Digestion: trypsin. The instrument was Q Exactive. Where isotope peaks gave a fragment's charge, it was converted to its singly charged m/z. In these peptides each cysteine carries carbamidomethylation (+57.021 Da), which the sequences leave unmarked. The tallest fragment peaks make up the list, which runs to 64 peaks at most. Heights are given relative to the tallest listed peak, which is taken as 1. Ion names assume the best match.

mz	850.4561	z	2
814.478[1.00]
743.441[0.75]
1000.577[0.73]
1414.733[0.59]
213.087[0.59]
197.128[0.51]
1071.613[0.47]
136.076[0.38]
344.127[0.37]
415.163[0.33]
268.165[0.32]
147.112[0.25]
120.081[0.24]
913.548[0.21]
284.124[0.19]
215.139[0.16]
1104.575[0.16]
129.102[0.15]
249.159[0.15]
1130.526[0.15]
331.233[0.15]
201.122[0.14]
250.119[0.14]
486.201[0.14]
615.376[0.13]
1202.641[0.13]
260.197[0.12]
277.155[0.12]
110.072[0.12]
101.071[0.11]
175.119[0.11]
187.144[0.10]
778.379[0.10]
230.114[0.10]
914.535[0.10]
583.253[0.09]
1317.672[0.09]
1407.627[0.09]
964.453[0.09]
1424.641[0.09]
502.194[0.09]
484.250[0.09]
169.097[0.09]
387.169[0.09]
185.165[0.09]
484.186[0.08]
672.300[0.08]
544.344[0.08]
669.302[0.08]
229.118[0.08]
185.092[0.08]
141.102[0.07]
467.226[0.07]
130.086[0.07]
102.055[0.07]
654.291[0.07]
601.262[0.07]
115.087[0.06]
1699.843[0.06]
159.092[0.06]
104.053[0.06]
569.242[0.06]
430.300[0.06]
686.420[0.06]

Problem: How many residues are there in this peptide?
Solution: The peptide is 18 residues long.

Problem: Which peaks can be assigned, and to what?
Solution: 147.112 -> y1+, 260.197 -> y2+, 331.233 -> y3+, 430.300 -> y4+, 544.344 -> y5+, 615.376 -> y6+, 686.420 -> y7+, 743.441 -> y8+, 814.478 -> y9+, 913.548 -> y10+, 1000.577 -> y11+, 1071.613 -> y12+, 1202.641 -> y13+, 1317.672 -> y14+, 1414.733 -> y15+, 215.139 -> b2+, 129.102 -> y1-H2O+, 130.086 -> y1-NH3+, 197.128 -> b2-H2O+, 268.165 -> b3-H2O+, 187.144 -> a2+, 141.102 -> int AP-CO, 169.097 -> int AP, 185.092 -> int PD-CO, 213.087 -> int PD, 284.124 -> int APD, 344.127 -> int PDM, 415.163 -> int APDM, 502.194 -> int PDMAS, 601.262 -> int PDMASV, 104.053 -> imm M

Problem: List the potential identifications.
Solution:
- ITAPDMASVAGAANVAIK [confident]

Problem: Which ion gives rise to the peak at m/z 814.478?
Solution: mz=814.478; ion=y9+; description=the last 9 residues (AGAANVAIK), charge 1+

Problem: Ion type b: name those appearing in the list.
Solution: b2.

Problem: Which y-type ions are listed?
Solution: y1, y2, y3, y4, y5, y6, y7, y8, y9, y10, y11, y12, y13, y14 and y15.